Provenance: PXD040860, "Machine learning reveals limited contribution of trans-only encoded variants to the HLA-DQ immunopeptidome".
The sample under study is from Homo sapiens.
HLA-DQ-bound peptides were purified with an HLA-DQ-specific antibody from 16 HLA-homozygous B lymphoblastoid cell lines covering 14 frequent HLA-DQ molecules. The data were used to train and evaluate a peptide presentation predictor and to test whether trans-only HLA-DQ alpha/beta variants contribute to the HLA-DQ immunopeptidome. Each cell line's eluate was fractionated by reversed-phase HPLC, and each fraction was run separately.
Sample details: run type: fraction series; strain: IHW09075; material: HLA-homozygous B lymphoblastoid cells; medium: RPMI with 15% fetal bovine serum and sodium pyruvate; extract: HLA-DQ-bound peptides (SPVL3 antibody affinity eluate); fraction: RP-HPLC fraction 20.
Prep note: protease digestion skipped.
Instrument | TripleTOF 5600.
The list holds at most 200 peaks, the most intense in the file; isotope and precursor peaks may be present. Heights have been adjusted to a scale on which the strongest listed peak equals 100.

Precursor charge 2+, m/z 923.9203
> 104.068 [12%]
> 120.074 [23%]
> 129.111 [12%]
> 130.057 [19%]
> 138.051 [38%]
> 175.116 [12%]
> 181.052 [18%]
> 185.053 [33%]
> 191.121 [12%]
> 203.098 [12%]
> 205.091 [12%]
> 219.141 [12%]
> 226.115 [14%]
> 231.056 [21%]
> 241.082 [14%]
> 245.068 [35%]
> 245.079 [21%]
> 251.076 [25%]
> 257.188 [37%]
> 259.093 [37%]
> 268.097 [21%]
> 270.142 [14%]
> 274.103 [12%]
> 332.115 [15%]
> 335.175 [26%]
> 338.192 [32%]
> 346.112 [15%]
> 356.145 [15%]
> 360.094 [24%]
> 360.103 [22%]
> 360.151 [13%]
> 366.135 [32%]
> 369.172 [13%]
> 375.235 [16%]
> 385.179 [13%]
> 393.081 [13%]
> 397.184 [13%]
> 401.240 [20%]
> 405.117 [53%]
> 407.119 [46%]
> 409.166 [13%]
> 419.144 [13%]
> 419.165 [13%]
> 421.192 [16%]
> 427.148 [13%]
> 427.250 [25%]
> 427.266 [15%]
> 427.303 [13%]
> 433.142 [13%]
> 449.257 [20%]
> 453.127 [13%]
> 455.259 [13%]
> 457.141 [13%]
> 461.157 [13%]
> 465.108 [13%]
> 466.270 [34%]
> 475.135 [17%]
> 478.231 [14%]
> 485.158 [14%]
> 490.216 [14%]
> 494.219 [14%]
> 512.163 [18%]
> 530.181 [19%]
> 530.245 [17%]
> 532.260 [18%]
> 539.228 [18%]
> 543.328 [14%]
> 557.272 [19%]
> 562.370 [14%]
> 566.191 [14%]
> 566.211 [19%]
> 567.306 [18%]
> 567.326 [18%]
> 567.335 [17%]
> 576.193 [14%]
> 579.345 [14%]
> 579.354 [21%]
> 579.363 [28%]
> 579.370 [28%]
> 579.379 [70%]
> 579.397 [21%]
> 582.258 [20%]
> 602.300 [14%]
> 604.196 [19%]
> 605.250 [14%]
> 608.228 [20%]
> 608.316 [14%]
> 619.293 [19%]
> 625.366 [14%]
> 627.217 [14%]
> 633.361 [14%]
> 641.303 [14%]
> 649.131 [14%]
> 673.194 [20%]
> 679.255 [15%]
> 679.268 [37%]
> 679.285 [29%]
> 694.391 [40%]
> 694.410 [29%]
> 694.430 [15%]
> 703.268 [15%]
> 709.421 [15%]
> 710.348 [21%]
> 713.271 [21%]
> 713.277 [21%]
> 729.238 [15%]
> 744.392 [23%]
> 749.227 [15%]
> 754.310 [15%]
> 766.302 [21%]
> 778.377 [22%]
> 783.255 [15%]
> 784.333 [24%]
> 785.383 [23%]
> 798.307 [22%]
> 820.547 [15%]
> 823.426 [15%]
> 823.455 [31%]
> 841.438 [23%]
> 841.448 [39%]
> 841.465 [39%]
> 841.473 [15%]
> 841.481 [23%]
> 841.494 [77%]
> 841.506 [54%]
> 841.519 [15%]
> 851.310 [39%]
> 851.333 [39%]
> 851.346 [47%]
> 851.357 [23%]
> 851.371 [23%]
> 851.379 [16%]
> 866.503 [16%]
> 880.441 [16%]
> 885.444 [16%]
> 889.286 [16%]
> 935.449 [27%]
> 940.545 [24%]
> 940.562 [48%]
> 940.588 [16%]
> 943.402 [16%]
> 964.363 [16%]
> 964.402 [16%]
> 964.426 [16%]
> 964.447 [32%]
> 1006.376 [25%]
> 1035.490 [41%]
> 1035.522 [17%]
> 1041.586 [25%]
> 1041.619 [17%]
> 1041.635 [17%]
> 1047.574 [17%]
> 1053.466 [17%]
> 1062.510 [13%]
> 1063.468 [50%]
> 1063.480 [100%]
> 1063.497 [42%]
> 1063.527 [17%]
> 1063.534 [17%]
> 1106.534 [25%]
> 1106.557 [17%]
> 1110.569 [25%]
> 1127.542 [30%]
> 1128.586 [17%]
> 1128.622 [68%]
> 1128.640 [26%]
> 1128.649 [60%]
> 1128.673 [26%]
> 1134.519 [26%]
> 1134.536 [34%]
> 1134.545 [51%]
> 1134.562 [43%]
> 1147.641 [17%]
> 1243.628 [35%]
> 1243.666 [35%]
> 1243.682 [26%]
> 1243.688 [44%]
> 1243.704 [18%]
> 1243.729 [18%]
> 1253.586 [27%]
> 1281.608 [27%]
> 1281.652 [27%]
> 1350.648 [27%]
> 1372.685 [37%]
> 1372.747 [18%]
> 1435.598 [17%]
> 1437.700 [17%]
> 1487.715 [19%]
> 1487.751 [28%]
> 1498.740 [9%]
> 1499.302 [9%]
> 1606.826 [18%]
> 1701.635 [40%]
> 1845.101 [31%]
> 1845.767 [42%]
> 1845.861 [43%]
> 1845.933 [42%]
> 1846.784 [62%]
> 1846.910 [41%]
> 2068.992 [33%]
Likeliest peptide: DDEDEDSTVFDIKYR
Conf.: very strong
PTMs: none; Formula: C78H115N19O33; Calculated mass: 1845.7905 Da; Error: +19.3 ppm; Backbone bonds with an ion: 13 of 14; Source protein: Membrane protein FAM174B (FAM174B, Q3ZCQ3); Location: 145-159; Organism: Homo sapiens; Measured neutral mass: 1845.826 Da
What each peak is: 175.12 y1, 231.06 b2, 332.12 a3, 338.19 y2, 360.10 b3, 449.26 y3-NH3, 457.14 b4-H2O, 466.27 y3, 475.14 b4, 579.36 y4, 604.20 b5, 694.39 y5, 823.46 y6-H2O, 841.47 y6, 889.29 b8-H2O, 940.55 y7, 1006.38 b9, 1041.59 y8, 1110.57 y9-H2O, 1128.62 y9, 1243.63 y10, 1372.69 y11, 1487.72 y12
Probably co-isolated: YRDEDGDLVAFSSDEE, 2+, precursor 923.90. Ions: 566.19 y5, 679.27 b5, 713.27 y6, 851.33 b7, 964.40 b8, 1063.48 b9, 1134.52 b10